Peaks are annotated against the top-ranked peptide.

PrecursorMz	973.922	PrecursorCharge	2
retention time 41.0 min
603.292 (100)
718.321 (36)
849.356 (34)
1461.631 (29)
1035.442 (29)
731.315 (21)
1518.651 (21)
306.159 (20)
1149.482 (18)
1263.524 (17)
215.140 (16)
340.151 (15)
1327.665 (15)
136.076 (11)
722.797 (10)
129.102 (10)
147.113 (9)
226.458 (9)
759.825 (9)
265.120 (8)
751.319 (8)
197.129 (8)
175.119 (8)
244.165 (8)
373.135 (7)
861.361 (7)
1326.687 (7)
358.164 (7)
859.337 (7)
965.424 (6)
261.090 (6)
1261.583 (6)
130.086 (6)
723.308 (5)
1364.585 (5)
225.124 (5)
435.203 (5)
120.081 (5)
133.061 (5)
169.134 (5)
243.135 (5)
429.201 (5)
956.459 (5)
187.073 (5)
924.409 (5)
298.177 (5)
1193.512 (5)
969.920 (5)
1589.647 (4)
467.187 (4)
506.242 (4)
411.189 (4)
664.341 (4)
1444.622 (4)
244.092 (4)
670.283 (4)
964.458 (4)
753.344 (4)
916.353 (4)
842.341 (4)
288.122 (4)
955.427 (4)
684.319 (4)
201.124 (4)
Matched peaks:
175.119 y(1) +R
306.159 y(2) +M
435.203 y(3) +E
506.242 y(4) +A
603.292 y(5) +P
718.321 y(6) +D
849.356 y(7) +M
1035.442 y(8) +W
1149.482 y(9) +N
1263.524 y(10) +N
1364.585 y(11) +T
1461.631 y(12) +P
731.315 y(12)^2
1518.651 y(13) +G
759.825 y(13)^2
243.135 b(2) +EI
358.164 b(3) +D
429.201 b(4) +A
684.319 b(7) +GPT
1444.622 y(12)-NH3
722.797 y(12)-NH3^2
751.319 y(13)-NH3^2
225.124 b(2)-H2O
340.151 b(3)-H2O
411.189 b(4)-H2O
215.140 a(2)
965.424 parent-NH3^2
187.073 DA internal
244.092 DAG internal
261.090 EM internal
Putative IDs:
- EIDAGPTNNWMDPAEMR (near certain, 99%)
Modifications: none | Elemental formula: C81H123N23O29S2 | Calculated monoisotopic mass: 1945.8298 Da | Explained intensity: 69% | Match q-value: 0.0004 | Stretches of unproven order: E1-I2

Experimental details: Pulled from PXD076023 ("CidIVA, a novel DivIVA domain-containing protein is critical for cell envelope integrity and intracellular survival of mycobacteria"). Experimental condition: organism: Mycobacterium smegmatis; material: cell lysate immunoprecipitate; treatment: anti-FLAG pull-down; time: 12 h growth. Proteins were proteolysed with trypsin. Fragment spectra were generated by HCD and measured on orbitrap.